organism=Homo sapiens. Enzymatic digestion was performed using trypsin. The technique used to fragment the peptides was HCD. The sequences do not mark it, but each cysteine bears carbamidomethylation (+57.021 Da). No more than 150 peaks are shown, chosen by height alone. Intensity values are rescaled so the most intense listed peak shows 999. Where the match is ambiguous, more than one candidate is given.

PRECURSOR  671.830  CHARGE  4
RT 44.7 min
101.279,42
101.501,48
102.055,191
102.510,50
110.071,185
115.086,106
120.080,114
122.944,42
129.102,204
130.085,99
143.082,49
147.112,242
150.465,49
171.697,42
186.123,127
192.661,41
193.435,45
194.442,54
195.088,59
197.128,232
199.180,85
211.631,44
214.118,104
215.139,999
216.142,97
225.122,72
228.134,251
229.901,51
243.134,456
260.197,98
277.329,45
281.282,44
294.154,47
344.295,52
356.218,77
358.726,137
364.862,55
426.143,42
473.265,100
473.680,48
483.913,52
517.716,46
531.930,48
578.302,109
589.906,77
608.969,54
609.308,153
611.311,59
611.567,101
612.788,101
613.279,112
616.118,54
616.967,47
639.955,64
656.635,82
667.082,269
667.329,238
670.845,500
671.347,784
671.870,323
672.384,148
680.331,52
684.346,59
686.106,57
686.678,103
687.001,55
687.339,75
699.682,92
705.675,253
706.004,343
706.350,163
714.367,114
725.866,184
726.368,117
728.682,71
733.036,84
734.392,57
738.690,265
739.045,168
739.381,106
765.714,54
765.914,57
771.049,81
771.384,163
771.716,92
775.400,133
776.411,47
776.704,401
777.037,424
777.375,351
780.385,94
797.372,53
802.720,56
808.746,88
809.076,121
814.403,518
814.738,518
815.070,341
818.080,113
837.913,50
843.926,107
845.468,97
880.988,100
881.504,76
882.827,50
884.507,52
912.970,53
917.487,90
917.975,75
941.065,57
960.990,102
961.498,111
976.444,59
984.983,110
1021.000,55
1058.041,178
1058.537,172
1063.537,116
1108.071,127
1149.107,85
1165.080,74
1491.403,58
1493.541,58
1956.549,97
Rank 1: EIIN(deam)VGHSFHVNFEDNDNRSVLK (0.60); or EIINVGHSFHVN(deam)FEDNDNRSVLK (0.20); or EIINVGHSFHVNFEDNDNRSVLK picked at isotope +1 (0.10)
Protein: Carbonic anhydrase 1 (CA1, P00915); Taxon: Homo sapiens
Labelled peaks for the leading candidate:
102.06 a1
110.07 immonium H
120.08 immonium F
129.10 y1-H2O
130.09 y1-NH3
147.11 y1
215.14 a2
216.14 a2 isotope
225.12 b2-H2O
243.13 b2
260.20 y2
294.15 int VGH
356.22 b3
358.73 y6++
473.27 y8++
609.31 b11-NH3++
667.33 p-H2O++++
686.68 y17+++
705.68 y18+++
706.00 y18+++ isotope
738.69 y19+++
775.40 y13++
843.93 y14++
976.44 b17-NH3++
1021.00 y17-NH3++